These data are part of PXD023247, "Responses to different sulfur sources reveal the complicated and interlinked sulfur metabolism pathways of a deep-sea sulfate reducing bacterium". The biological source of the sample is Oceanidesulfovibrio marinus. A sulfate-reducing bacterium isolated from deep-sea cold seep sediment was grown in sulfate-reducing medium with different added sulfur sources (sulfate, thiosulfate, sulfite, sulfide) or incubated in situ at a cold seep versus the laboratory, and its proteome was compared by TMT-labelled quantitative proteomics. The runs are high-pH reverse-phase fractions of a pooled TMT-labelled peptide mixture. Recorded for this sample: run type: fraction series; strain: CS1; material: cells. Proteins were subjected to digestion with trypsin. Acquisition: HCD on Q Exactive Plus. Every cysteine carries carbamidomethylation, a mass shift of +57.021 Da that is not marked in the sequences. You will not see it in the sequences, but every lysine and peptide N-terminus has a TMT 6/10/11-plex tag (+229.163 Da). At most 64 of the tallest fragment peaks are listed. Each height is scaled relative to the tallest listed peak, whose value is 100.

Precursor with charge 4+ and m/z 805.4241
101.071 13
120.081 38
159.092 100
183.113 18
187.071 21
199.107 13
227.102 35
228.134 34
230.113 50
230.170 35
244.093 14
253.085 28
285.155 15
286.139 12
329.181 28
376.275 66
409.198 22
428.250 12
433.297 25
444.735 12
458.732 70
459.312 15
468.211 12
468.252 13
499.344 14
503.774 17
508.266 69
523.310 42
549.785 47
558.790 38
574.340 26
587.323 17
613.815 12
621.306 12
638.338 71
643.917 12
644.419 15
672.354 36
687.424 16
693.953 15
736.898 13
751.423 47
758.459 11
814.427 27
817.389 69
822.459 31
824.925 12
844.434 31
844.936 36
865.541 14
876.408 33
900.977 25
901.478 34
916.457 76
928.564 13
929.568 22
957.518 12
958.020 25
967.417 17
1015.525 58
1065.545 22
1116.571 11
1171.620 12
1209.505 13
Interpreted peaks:
* 376.275 = y1
* 523.310 = y2
* 638.338 = y3
* 751.423 = y4
* 822.459 = y5
* 1065.545 = y7
* 824.925 = y13^2+
* 817.389 = b6
* 916.457 = b7
* 1015.525 = b8
* 1116.571 = b9
* 459.312 = y2-CH4SO
* 574.340 = y3-CH4SO
* 621.306 = y3-NH3
* 687.424 = y4-CH4SO
* 758.459 = y5-CH4SO
* 228.134 = GIG internal
* 285.155 = VQG internal
* 286.139 = GEV internal
* 329.181 = VTQ internal
* 428.250 = VVTQ internal
* 101.071 = immonium Q
* 230.170 = whole tag
Shortlist:
- AQEGSDVVTQVVQGIGEVQDQALDM(ox)K | 0.90
Modifications: oxidation on M25
Molecular formula: C130[13C]8H230N34[15N]2O49S
Calculated mass: 3217.6542 Da
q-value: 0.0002
Precursor neutral mass: 3217.667 Da